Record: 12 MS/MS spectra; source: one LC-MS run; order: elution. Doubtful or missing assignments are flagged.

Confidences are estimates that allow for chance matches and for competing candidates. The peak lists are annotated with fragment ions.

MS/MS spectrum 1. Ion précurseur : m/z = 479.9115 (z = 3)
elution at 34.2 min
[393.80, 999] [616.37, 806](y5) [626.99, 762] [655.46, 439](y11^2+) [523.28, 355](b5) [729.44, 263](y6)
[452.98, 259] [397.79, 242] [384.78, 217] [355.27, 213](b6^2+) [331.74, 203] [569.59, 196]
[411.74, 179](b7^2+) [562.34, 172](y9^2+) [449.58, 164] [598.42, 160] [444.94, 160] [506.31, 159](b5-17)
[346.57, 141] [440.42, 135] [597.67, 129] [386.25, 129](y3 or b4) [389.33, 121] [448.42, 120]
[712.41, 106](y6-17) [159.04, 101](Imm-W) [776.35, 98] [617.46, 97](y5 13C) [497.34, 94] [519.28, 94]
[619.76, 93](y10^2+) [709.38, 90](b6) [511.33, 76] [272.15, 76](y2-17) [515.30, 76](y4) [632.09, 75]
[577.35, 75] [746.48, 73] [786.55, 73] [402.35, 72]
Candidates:
1. KADAHWITT[Formyl]PNR - 0.85

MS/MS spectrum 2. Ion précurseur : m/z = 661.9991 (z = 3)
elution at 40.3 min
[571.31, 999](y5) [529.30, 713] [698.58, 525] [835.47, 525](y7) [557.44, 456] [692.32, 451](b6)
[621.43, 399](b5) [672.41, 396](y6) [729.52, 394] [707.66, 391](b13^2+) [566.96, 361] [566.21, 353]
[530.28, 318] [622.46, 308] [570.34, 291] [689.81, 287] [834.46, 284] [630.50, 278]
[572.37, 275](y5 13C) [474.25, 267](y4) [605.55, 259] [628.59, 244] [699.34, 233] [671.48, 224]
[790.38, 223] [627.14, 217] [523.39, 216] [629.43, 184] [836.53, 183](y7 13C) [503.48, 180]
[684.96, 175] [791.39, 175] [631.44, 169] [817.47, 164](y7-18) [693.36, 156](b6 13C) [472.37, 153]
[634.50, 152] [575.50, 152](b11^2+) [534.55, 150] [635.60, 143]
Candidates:
1. KNNTYAPTATSYTPN[Deamidated]LAR - 0.65

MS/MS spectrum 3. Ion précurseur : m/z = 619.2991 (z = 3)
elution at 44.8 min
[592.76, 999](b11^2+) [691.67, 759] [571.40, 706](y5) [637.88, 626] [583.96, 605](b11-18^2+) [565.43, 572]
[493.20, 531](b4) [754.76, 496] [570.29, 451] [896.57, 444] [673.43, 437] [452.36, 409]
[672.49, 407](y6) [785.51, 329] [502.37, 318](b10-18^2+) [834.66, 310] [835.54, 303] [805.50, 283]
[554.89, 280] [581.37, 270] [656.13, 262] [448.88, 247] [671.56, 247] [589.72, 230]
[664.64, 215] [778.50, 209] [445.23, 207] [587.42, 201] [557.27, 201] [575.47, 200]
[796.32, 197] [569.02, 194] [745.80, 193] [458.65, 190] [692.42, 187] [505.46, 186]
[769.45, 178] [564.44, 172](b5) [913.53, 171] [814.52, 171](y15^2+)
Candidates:
1. NNTYAPTATSYTPN[Deamidated]LAR - 0.70

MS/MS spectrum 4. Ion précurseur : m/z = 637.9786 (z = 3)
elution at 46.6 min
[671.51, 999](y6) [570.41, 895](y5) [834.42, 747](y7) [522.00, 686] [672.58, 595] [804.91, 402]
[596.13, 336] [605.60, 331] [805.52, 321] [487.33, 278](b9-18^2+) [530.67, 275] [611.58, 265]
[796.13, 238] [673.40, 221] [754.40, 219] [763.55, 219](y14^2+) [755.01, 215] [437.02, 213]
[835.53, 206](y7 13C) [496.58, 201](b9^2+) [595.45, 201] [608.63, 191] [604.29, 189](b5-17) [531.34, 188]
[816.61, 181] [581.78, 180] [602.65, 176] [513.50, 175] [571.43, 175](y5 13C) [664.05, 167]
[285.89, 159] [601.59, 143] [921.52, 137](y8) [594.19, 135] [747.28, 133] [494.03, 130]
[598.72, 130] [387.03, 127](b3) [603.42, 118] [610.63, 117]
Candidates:
1. [Carbamidomethyl]-NNTYAPTATSYTPNLAR - 0.35

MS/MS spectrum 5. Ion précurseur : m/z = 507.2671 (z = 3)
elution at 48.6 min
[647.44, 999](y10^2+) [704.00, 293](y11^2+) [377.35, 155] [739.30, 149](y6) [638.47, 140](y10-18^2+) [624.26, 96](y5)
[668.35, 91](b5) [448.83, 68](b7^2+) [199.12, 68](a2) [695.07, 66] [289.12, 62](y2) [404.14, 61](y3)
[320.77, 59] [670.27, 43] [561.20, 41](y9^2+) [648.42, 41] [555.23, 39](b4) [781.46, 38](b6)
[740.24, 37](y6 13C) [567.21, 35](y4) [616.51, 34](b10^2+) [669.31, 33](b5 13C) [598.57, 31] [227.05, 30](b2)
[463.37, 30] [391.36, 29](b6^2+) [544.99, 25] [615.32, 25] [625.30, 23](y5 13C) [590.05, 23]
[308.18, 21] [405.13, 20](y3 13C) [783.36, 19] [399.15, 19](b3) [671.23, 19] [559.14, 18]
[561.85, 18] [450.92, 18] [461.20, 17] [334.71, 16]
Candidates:
1. ILD[Carbamidomethyl]RLLDGYDNR - 0.90

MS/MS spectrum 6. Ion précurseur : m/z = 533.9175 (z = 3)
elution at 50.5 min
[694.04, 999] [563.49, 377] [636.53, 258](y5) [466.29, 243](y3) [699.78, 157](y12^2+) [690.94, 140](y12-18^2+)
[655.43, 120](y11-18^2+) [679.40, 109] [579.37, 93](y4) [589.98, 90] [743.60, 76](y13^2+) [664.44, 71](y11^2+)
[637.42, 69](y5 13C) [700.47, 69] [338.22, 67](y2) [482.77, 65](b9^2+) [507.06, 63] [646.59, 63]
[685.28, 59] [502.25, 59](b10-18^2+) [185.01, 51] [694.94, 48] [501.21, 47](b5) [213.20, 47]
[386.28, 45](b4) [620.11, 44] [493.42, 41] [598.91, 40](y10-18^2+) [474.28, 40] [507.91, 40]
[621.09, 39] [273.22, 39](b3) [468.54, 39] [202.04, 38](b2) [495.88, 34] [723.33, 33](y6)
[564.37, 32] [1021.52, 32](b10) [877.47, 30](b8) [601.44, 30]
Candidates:
1. NSAIS[Formyl]FDNSGIQYR - 0.75
2. NSAISFDNS[Formyl]GIQYR - 0.05

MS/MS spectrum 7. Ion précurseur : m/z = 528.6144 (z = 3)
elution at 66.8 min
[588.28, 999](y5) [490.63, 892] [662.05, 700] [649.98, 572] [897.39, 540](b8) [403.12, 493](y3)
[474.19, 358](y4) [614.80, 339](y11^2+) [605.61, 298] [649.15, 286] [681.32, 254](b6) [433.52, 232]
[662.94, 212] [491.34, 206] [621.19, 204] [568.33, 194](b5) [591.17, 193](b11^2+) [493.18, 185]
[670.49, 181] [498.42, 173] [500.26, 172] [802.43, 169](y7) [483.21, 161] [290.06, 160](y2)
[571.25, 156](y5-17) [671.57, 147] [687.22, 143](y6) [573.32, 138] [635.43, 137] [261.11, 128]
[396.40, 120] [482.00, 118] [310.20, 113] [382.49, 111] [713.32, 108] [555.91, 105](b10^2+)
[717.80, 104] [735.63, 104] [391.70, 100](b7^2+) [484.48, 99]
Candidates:
1. [Formyl]-ITIPDLTDVNAIDR - 0.70
2. IT[Formyl]IPDLTDVNAIDR - 0.20

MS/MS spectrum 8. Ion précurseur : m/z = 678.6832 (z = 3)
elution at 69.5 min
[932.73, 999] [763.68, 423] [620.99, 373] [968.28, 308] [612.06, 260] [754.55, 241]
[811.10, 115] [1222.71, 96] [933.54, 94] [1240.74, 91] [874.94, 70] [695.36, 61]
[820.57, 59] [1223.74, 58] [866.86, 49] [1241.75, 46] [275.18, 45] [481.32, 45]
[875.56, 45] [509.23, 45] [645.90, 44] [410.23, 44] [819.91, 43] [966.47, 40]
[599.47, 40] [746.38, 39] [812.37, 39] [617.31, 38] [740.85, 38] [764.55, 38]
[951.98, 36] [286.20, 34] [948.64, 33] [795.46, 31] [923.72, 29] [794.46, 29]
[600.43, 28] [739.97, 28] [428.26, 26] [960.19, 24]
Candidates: no reliable match

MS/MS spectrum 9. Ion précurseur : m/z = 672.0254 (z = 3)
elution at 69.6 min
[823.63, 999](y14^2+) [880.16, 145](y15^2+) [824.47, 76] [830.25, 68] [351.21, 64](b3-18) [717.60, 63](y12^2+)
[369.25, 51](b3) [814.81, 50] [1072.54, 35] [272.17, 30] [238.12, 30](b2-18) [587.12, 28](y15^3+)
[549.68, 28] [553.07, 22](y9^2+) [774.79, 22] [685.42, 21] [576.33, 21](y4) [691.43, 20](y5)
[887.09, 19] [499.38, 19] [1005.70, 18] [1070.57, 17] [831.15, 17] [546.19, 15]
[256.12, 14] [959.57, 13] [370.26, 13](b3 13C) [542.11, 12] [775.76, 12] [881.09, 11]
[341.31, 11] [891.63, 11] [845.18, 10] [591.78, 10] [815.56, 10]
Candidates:
1. [Formyl]-VKIPDLTDVNSIDKWSR - 0.75
2. VK[Formyl]IPDLTDVNSIDKWSR - 0.10

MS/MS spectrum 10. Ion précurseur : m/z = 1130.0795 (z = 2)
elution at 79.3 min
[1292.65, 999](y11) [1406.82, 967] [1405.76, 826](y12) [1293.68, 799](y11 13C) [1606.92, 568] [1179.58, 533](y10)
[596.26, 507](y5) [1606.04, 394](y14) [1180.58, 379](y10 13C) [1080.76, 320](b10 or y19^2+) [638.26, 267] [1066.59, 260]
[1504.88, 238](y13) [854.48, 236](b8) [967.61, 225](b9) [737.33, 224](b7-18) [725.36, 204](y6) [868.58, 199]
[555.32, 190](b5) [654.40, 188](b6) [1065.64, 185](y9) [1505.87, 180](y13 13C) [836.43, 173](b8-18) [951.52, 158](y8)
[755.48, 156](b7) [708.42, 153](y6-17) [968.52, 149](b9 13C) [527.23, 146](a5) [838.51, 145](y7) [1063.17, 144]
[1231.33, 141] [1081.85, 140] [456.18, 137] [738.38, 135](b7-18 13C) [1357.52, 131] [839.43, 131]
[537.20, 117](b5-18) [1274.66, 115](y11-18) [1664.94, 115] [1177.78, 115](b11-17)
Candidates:
1. VPEGD[Carbamidomethyl]VTVILNNLLEGYDNK - 0.30
2. [Carbamidomethyl]-VPEGDVTVILNNLLEGYDNK - 0.20
3. VPE[Carbamidomethyl]GDVTVILNNLLEGYDNK - 0.15

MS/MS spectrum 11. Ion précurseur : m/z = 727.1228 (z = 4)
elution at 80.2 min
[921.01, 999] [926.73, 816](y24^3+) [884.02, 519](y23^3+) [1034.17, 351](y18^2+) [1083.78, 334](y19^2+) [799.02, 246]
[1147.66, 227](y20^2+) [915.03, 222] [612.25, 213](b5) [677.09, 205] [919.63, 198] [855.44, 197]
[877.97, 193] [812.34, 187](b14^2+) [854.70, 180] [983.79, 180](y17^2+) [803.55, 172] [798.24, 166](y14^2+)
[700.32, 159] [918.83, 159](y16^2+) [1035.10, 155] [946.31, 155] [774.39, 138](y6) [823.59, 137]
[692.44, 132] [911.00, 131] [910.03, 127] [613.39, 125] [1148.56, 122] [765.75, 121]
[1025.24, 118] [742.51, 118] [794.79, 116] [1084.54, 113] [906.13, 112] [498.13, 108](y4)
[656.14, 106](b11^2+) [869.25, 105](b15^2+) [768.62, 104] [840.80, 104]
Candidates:
1. KQEIIKVTEQLIEAISNGDFESYTK, carrying a sodium ion in place of a proton (+21.982 Da) at an undetermined site - 0.90

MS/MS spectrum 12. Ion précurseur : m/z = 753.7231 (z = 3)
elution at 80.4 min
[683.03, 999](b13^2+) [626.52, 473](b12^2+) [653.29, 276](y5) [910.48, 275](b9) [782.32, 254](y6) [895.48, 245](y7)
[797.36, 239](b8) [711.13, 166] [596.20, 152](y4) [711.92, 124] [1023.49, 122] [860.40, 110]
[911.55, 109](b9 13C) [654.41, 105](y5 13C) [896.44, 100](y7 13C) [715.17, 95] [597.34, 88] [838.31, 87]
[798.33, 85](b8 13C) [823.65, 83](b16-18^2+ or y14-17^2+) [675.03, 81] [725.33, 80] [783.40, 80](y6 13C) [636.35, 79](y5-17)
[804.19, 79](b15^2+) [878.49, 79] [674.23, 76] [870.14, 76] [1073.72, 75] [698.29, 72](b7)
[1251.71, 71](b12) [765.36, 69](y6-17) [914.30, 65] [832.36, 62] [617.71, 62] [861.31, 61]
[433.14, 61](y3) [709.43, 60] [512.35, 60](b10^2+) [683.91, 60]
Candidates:
1. VPEGDVTVILNNLLEGYD[Carbamidomethyl]NK - 0.65
2. VPEGDVTVILNNLLEGYDNK[Carbamidomethyl] - 0.05

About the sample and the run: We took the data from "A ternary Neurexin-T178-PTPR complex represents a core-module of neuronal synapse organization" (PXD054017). Species in the dataset: Mus musculus and Rattus norvegicus. Conditions of this sample: material: brain membrane fraction; treatment: affinity purification with anti-GBRA1; method: Orbitrap Elite, CID top10. The peptides result from digestion with trypsin. Fragment tolerance: 0.5 m/z.